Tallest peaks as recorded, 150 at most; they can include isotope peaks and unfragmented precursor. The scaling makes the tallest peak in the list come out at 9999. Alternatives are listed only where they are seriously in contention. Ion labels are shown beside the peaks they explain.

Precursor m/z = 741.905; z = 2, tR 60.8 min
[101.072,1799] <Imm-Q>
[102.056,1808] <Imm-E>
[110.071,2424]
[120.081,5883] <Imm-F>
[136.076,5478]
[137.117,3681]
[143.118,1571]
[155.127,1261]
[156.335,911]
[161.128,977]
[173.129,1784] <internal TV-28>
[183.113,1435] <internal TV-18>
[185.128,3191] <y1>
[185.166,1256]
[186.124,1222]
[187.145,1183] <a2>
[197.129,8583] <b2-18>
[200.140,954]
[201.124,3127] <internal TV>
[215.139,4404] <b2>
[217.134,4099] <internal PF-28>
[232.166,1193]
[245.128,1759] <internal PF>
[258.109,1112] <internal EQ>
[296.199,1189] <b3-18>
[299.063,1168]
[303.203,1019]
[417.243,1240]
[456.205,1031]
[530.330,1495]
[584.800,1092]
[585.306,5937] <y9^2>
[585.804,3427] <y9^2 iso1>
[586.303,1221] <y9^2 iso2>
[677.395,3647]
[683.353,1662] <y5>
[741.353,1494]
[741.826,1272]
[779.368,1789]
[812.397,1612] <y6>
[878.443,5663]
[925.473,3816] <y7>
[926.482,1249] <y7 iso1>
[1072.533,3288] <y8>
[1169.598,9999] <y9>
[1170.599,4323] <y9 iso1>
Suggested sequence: ITVPFLEQC(cam)PIR(+10) (firm)
PTMs: carbamidomethylation on C9 and a heavy SILAC label on R12
Chemical formula: C61[13C]6H109N13[15N]4O18S
Monoisotopic mass: 1481.7940 Da
Measured neutral mass: 1481.795 Da
Residues the ladder does not order: I1-T2, Q8-I11

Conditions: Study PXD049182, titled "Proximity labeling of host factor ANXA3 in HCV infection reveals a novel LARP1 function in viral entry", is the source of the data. Enzyme: trypsin. Mass spectrometer: Q Exactive. Fragmentation method: HCD.